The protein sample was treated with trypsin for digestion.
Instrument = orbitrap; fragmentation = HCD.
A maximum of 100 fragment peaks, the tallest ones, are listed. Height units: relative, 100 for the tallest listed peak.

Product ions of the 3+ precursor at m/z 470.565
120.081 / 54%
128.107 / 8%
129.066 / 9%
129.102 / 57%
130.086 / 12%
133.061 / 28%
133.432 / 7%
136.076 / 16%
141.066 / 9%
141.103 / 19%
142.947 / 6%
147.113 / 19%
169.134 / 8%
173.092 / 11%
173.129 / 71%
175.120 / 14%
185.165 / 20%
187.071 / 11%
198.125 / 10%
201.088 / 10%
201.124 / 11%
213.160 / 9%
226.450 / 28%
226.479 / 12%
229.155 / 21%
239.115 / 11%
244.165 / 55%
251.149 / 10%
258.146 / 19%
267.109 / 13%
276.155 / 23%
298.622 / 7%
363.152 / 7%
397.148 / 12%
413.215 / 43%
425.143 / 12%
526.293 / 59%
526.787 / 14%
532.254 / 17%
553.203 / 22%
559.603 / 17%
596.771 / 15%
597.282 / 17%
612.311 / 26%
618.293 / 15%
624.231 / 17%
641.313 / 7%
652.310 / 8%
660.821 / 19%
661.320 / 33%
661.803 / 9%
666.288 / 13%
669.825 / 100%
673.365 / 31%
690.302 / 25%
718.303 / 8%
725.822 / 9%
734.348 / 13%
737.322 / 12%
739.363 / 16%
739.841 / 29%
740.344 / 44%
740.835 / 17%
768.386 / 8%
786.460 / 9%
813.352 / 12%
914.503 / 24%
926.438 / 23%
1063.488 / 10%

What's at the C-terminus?
Lysine, symbol K.

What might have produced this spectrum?
AN[Deamidated]GDHGAIFLHEK
Posterior probability: 99%

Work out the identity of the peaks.
y1: 147.113
y2: 276.155
y3: 413.215
y4: 526.293
y5: 673.365
y6: 786.460
y8: 914.503
y11++: 612.311
y12++: 669.825
b2: 187.071
b6: 553.203
b7: 624.231
b8: 737.322
y1-H2O: 129.102
y1-NH3: 130.086
y2-H2O: 258.146
y12-H2O++: 660.821
y12-NH3++: 661.320
internal-N[Deamidated]GDH: 425.143
imm. F: 120.081